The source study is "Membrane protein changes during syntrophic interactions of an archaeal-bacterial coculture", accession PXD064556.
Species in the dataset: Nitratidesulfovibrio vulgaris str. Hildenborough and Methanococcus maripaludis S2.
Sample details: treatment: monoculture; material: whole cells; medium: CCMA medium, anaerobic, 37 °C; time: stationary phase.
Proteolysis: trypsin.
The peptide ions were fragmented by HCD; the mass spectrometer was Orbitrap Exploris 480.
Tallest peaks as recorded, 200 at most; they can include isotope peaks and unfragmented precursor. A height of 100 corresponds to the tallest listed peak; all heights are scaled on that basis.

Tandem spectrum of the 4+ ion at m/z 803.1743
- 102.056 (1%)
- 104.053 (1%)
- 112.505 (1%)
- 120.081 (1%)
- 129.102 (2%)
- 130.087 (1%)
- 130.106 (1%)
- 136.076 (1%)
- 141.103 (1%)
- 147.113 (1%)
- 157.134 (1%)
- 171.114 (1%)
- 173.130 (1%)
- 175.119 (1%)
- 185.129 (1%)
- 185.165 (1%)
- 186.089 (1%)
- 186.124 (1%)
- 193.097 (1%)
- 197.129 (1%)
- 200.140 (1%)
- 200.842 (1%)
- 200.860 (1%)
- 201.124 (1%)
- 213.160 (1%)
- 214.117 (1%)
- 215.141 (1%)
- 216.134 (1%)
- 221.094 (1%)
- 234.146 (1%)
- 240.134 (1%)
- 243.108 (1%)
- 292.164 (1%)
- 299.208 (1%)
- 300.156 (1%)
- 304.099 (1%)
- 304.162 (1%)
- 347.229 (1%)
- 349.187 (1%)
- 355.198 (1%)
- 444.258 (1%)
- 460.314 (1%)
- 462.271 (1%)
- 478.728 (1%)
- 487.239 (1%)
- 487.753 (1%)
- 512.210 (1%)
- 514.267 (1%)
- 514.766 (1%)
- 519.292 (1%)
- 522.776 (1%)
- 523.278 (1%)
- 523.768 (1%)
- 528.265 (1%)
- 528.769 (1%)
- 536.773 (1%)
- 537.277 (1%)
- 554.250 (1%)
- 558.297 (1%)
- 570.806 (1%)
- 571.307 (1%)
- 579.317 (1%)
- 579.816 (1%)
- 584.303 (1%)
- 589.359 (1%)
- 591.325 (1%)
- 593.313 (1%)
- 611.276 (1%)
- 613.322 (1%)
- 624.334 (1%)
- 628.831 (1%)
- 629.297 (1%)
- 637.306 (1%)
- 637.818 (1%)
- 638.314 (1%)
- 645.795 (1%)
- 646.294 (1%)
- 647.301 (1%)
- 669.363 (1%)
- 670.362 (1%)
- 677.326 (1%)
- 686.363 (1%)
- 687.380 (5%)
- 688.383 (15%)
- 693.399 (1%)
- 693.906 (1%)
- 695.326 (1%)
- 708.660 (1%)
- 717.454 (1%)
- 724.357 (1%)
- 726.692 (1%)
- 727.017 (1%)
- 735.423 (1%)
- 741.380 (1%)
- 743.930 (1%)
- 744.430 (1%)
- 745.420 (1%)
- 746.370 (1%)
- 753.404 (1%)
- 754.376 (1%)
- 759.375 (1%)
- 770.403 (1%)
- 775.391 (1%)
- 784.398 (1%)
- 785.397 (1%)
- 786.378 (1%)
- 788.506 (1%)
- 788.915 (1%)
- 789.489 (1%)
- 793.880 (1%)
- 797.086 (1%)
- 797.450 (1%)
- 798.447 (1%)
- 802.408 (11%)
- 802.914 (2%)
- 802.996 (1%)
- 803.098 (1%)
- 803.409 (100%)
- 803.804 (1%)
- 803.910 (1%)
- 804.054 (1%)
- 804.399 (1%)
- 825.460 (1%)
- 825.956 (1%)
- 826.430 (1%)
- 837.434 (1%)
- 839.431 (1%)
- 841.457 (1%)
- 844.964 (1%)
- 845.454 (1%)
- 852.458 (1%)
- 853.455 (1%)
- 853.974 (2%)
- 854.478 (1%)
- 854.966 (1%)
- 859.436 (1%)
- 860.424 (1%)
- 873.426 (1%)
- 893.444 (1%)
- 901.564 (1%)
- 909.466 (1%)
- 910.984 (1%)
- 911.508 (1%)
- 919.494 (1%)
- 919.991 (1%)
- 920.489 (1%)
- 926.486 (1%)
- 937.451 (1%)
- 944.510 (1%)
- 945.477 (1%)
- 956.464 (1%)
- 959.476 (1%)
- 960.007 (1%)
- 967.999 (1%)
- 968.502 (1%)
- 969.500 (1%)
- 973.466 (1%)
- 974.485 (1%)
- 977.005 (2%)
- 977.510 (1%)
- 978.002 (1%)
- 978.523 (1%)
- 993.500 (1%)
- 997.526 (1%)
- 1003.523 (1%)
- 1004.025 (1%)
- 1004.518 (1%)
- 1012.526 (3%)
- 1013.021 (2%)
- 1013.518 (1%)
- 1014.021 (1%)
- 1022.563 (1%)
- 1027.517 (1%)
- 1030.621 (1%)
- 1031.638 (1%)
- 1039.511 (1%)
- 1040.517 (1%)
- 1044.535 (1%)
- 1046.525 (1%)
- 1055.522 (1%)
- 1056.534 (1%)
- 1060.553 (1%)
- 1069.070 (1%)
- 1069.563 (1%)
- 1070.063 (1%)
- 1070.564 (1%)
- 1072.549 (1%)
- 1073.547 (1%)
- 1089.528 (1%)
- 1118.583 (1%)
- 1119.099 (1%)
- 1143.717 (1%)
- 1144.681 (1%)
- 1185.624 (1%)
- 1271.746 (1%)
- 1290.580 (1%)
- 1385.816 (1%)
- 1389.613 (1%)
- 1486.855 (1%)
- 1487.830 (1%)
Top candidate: GYKIGPNENVIADMGYTNQIEIAKELISK isolated at M+1
Confidence in the match: strong
Modified residues: none | Explained intensity: 19% | Order not shown by the fragments: G1-Y2, P6-E8, I22-A23
Annotated peaks: 102.056 [Imm-E]; 104.053 [Imm-M]; 129.102 [y1-H2O]; 130.087 [y1-NH3]; 130.106 [y1-H2O isotope]; 136.076 [Imm-Y]; 147.113 [y1]; 193.097 [a2]; 216.134 [y2-H2O]; 221.094 [b2]; 234.146 [y2]; 299.208 [int KIG]; 300.156 [int IAD]; 304.099 [int DMG]; 347.229 [y3]; 349.187 [b3]; 444.258 [b4-H2O]; 460.314 [y4]; 462.271 [b4]; 478.728 [b9-NH3++]; 487.239 [b9++]; 519.292 [b5]; 528.265 [b10-NH3++]; 528.769 [b10-NH3++ isotope]; 536.773 [b10++]; 537.277 [b10++ isotope]; 584.303 [b11-H2O++]; 589.359 [y5]; 593.313 [b11++]; 613.322 [y16+++]; 628.831 [b12++]; 686.363 [b13++]; 693.399 [y12++]; 693.906 [y12++ isotope]; 717.454 [y6]; 735.423 [y13-NH3++]; 743.930 [y13++]; 744.430 [y13++ isotope]; 825.460 [y14++]; 825.956 [y14++ isotope]; 844.964 [y15-H2O++]; 845.454 [y15-NH3++]; 853.974 [y15++]; 854.478 [y15++ isotope]; 859.436 [b8]; 901.564 [y8]; 910.984 [y16-NH3++]; 919.494 [y16++]; 919.991 [y16++ isotope]; 920.489 [y16++ 2nd isotope]; 945.477 [a9]; 956.464 [b9-NH3]; 967.999 [y17-H2O++]; 968.502 [y17-NH3++]; 973.466 [b9]; 977.005 [y17++]; 977.510 [y17++ isotope]; 1003.523 [y18-H2O++]; 1004.025 [y18-H2O++ isotope]; 1004.518 [y18-H2O++ 2nd isotope]; 1012.526 [y18++]; 1013.021 [y18++ isotope]; 1013.518 [y18++ 2nd isotope]; 1014.021 [y18++ 3rd isotope]; 1030.621 [y9]; 1055.522 [b10-NH3]; 1056.534 [b10-NH3 isotope]; 1060.553 [y19-NH3++]; 1069.070 [y19++]; 1069.563 [y19++ isotope]; 1070.063 [y19++ 2nd isotope]; 1070.564 [y19++ 3rd isotope]; 1072.549 [b10]; 1073.547 [b10 isotope]; 1118.583 [y20++]; 1143.717 [y10]; 1185.624 [b11]; 1271.746 [y11]; 1385.816 [y12]; 1486.855 [y13]